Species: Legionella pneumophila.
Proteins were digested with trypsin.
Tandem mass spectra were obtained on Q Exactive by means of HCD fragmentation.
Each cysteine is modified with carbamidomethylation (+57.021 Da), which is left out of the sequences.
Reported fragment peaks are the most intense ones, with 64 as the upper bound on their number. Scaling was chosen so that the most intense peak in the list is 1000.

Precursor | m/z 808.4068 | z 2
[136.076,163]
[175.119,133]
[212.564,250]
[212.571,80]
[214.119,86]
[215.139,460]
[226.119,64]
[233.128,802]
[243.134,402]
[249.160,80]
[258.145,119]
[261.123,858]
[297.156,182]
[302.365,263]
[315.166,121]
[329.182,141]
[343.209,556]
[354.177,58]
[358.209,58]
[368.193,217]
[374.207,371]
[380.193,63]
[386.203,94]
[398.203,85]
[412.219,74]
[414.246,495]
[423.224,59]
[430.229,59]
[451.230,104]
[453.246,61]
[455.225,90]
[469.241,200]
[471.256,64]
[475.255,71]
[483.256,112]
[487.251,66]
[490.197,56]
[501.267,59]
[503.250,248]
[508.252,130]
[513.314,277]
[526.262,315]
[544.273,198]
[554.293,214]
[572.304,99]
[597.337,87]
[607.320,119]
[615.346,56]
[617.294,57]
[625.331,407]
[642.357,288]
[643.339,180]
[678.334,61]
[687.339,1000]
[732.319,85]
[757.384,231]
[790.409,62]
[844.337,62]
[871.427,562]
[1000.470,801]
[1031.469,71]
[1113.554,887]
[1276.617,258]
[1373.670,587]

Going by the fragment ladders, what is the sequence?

Precursor record: m/z 808.4068 | charge 2+ | neutral mass 1614.799 Da.

Reading from the C-terminal end, the y series starts at water plus a proton (19.018):
y1 175.119: +156.101 = R
y3 343.209: +168.090 = a gap that may be A + P (this step gives no order)
y4 414.246: +71.037 = A
y5 513.314: +99.068 = V
y6 642.357: +129.043 = E
y7 757.384: +115.027 = D
y8 871.427: +114.043 = N
y9 1000.470: +129.043 = perhaps E
y10 1113.554: +113.084 = L/I
y11 1276.617: +163.063 = Y
y12 1373.670: +97.053 = P
Last y ion to whole peptide (MH+): 242.14 = a gap that may be E + L/I, or K + N (this step gives no order)

We read the b series from the N-terminus, starting from a proton (1.007):
b2 243.134: +242.127 = a gap that may be E + L/I, or K + N (this step gives no order)
b4 503.250: +260.116 = a gap that may be L/I + M(+15.99), or P + Y (this step gives no order)

What the steps support is {242.127}PYL{129.043}NDEVA{168.090}R; they leave the rest open. L = Leu or Ile.

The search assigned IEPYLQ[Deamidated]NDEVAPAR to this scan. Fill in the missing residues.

IE weighs 242.127, for the gap of 242.127.
Q[Deamidated] weighs 129.043, for the gap of 129.043.
PA weighs 168.090, for the gap of 168.090.
The whole peptide comes to 1614.789 Da, against 1614.799 measured.

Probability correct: 0.99
Marked peaks:
ion	m/z
y1	175.119
y3	343.209
y4	414.246
y5	513.314
y6	642.357
y7	757.384
y8	871.427
y9	1000.470
y10	1113.554
y11	1276.617
y12	1373.670
y12^2	687.339
b2	243.134
b4	503.250
y6-NH3	625.331
y12-H2O^2	678.334
a2	215.139
a4	475.255
PY-CO internal	233.128
PY internal	261.123
PYL internal	374.207
PYLQ[Deamidated]N internal	617.294
PYLQ[Deamidated]ND internal	732.319
immonium Y	136.076